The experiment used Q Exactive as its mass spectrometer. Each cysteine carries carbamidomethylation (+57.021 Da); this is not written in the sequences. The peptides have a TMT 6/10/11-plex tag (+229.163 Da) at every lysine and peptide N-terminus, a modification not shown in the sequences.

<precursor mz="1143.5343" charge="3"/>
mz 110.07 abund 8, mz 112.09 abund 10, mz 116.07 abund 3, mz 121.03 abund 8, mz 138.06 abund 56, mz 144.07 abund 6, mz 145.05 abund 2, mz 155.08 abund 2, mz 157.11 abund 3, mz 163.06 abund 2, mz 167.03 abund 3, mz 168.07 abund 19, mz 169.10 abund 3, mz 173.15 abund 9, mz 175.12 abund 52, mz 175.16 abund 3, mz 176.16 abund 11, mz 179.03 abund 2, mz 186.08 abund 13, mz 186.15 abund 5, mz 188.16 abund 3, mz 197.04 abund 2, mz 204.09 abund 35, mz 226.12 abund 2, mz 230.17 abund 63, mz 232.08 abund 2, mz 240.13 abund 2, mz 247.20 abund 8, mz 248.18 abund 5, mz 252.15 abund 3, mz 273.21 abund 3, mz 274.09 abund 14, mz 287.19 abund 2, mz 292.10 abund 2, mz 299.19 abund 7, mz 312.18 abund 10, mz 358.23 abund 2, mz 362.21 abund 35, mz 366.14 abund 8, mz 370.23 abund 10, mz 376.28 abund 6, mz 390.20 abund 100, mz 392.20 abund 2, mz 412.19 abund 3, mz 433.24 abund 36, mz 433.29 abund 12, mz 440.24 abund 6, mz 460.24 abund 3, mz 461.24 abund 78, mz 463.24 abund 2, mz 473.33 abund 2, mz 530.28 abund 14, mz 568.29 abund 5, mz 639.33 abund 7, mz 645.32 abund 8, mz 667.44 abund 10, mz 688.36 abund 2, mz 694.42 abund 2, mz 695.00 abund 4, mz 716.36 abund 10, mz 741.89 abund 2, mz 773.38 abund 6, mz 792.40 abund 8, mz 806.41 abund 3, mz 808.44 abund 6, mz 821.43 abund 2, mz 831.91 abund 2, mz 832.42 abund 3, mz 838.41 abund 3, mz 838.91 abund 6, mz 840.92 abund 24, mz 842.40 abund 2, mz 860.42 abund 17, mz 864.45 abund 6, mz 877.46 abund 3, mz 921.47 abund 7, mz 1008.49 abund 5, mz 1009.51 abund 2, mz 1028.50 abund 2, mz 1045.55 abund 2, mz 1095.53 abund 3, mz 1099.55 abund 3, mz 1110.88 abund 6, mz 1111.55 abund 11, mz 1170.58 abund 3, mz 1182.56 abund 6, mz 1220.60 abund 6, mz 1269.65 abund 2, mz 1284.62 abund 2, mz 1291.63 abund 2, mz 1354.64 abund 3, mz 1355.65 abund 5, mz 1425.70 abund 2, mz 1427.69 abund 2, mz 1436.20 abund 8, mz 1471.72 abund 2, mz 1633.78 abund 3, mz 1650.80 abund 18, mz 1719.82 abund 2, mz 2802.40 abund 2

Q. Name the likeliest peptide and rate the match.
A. CAPSAGSPAAAVGRES[+79.9663]PGAAATSSSGPQAQQHR (99%)

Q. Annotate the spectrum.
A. 110.07 = immonium H; 112.09 = immonium R-NH3; 155.08 = int PG; 157.11 = y1-H2O; 169.10 = int AP; 175.12 = y1; 226.12 = int PQ; 230.17 = whole tag; 240.13 = int PAA; 312.18 = y2; 362.21 = a1; 390.20 = b1; 433.24 = a2; 440.24 = y3; 461.24 = b2; 568.29 = y4; 639.33 = y5; 645.32 = b4; 688.36 = a5; 716.36 = b5; 741.89 = b14++; 773.38 = b6; 806.41 = b15++; 832.42 = a7; 840.92 = b16-H3PO4++; 842.40 = b7-H2O; 860.42 = b7; 864.45 = y7; 921.47 = y8; 1008.49 = y9; 1009.51 = y9 isotope; 1028.50 = b9; 1095.53 = y10; 1099.55 = b10; 1110.88 = parent-H3PO4+++; 1170.58 = b11; 1182.56 = y11; 1269.65 = b12; 1354.64 = y13; 1425.70 = y14; 1633.78 = y17-NH3; 1650.80 = y17; 1719.82 = y18-H3PO4

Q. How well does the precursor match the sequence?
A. We calculate m/z 1143.5370, so the error is -2.4 ppm.

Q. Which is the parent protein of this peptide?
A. 7SK snRNA methylphosphate capping enzyme (MEPCE, Q7L2J0), residues 54 to 86.